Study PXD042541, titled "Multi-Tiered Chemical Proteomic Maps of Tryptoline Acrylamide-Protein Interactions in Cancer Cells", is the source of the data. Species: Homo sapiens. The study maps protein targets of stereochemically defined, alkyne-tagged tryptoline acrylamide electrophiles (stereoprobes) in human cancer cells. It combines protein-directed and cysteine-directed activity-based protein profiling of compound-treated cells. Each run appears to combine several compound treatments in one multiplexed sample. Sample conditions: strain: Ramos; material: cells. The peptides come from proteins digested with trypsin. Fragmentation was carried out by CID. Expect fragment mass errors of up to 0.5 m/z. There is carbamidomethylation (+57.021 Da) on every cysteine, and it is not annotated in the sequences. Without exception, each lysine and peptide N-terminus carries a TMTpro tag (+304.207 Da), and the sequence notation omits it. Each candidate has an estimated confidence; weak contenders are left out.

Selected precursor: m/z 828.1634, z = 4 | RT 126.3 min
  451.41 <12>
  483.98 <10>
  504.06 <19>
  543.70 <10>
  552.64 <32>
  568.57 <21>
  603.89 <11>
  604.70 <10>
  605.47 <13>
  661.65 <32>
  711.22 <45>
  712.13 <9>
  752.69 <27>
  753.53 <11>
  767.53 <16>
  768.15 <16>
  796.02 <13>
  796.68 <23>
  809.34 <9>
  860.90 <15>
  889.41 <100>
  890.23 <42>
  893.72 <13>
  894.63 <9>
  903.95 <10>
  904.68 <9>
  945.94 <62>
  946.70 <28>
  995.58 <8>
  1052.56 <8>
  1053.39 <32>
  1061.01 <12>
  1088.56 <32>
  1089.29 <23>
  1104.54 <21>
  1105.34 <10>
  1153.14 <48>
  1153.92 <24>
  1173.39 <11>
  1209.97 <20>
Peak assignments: 483.98: y_8++ | 552.64: y_9++ +H | 752.69: y_13++ | 796.02: y_14++ +S | 889.41: y_15++ +W | 945.94: y_16++ +L | 1052.56: y_18++ +DV | 605.47: b_3 +ATQ | 903.95: b_13++ | 1061.01: b_16++ +DVV | 1104.54: b_17++ +S
Interpretation: ATQCQLEADVLWSDVVSHPPEGPWQR
Confidence: fairly confident, 90%
Not ruled out: none close
Mods: only the fixed ones
Molecular formula: C140[13C]7H222N38[15N]2O45S
Monoisotopic mass: 3308.6209 Da
Precursor error: +1.1 ppm
Matched intensity: 35%
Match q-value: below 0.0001
Protein match: DNA polymerase delta catalytic subunit (POLD1, P28340)
Position in protein: 281-306
Organism: Homo sapiens
Measured neutral mass: 3308.624 Da